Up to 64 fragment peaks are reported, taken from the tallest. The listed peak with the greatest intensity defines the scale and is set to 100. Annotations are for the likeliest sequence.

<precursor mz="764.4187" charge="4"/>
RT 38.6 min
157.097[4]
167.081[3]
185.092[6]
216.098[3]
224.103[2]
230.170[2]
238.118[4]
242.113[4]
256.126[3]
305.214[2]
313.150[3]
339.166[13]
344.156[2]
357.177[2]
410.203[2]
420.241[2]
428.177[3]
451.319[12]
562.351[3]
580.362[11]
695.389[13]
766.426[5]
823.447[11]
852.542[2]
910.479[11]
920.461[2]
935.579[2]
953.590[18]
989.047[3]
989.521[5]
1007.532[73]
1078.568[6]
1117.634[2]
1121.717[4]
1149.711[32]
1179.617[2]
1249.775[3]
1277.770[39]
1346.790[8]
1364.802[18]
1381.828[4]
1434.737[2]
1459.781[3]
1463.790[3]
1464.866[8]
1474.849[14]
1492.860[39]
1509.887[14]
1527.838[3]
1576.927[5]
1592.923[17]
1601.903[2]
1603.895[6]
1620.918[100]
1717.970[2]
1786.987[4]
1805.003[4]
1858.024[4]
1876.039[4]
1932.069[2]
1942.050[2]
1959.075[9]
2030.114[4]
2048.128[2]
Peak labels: 157.097 is int(PS-CO), 167.081 is int(PS-H2O), 185.092 is int(PS), 216.098 is int(QS), 224.103 is int(PSG-H2O), 238.118 is int(PSA-H2O), 242.113 is int(PSG), 256.126 is int(PSA), 305.214 is intact tag, 313.150 is int(QPS), 344.156 is int(QSQ), 357.177 is int(PSAT), 420.241 is b1, 428.177 is int(PSGAD), 451.319 is y1, 562.351 is y2-H2O, 580.362 is y2, 695.389 is y3, 766.426 is y4, 823.447 is y5, 852.542 is b2, 910.479 is y6, 935.579 is b3-H2O, 953.590 is b3, 989.047 is b13^2, 989.521 is y7-H2O, 1007.532 is y7, 1078.568 is y8, 1121.717 is a5, 1149.711 is b5, 1179.617 is y9, 1249.775 is a6, 1277.770 is b6, 1346.790 is b7-H2O, 1364.802 is b7, 1434.737 is y12, 1464.866 is a8, 1474.849 is b8-H2O, 1492.860 is b8, 1527.838 is precursor^2, 1592.923 is a9, 1603.895 is b9-NH3, 1620.918 is b9, 1717.970 is b10, 1786.987 is b11-H2O, 1805.003 is b11, 1858.024 is b12-H2O, 1876.039 is b12, 1959.075 is b13-H2O, 2030.114 is b14-H2O, 2048.128 is b14
Match: [+304.2071]-DK[+304.2071]TPVQSQQPSATAPSGADEK[+304.2071], 0.99
PTMs: a TMTpro tag on the N-terminus, a TMTpro tag on K2 and a TMTpro tag on K21
Elemental formula: C112[13C]21H219N29[15N]6O45
Calculated monoisotopic mass: 3053.6451 Da
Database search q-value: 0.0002
Protein match: 26S proteasome non-ATPase regulatory subunit 2 (Psmd2, Q4FZT9)
Residues: 7-27
Neutral mass: 3053.646 Da
Order not fixed by the main ion series: P4-V5

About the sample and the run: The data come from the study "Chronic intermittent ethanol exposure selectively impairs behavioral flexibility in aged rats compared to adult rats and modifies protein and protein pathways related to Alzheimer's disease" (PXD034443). In terms of species, the sample is from Rattus norvegicus. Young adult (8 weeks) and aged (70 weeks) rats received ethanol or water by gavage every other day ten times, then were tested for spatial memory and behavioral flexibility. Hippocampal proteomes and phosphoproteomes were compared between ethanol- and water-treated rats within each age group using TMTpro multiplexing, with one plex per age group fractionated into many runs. Digestion enzyme: trypsin. Instrument | Q Exactive HF.